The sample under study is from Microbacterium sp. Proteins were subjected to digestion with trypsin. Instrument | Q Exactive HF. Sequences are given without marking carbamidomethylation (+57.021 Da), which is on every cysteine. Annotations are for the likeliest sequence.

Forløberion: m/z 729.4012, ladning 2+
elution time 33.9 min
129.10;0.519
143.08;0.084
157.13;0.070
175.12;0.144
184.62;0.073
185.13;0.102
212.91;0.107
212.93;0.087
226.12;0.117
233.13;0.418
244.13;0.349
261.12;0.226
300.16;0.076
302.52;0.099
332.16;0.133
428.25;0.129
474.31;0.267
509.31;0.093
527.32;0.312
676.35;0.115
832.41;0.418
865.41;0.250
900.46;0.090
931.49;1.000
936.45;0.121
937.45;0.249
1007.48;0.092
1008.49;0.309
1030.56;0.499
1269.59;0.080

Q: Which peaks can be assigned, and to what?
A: a2 157.13, y1 175.12, b2 185.13, int(DK) 244.13, b3 300.16, b4 428.25, y4 474.31, b5-H2O 509.31, b5 527.32, y7 832.41, y8 931.49, y9 1030.56

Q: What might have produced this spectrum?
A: LADKVVNEDLSVR
Confidence: firm, 99%
Close rivals: nothing close